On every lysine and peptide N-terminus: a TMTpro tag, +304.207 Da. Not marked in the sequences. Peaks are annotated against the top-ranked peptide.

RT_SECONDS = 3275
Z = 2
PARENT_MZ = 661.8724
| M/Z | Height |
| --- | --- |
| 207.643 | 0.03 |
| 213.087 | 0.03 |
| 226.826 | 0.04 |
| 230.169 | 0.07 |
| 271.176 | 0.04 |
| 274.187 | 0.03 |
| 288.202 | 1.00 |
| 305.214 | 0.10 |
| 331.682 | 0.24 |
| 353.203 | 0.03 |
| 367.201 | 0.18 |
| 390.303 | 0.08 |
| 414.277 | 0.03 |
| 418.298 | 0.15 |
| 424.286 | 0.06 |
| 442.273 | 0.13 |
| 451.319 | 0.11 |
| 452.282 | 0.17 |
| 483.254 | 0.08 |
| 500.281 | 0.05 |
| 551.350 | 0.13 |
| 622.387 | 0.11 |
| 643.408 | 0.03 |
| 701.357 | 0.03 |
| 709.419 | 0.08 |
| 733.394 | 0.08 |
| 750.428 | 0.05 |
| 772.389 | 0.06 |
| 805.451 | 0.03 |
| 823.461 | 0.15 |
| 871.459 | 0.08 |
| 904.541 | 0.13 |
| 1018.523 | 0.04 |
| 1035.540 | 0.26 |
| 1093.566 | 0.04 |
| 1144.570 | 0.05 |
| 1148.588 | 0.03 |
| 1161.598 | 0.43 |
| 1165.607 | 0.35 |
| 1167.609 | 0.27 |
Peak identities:
* 288.20 = y2 +IR
* 500.28 = y4 +PD
* 701.36 = y6 +SN
* 772.39 = y7 +A
* 871.46 = y8 +V
* 452.28 = b1 +F
* 551.35 = b2 +V
* 622.39 = b3 +A
* 709.42 = b4 +S
* 823.46 = b5 +N
* 1035.54 = b7 +PD
* 271.18 = y2-NH3
* 483.25 = y4-NH3
* 805.45 = b5-H2O
* 1018.52 = b7-NH3
* 424.29 = a1
* 213.09 = internal PD
* 305.21 = intact tag
First choice: FVASNPDIR (high, 99%)
PTMs: only the fixed ones
Chemical formula: C53[13C]7H96N14[15N]2O17
Cleavages seen: 6 of 8
Neutral mass: 1321.730 Da
Order taken from the database: P6-D7, I8-R9

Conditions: This one is from Bdellovibrio bacteriovorus HD100. Conditions of this sample: strain: HD100 and K-12 MG1655; material: cell pellet; genotype: wild type; medium: Ca/HEPES buffer. Proteins were digested with trypsin. The spectra were recorded on Orbitrap Fusion Lumos.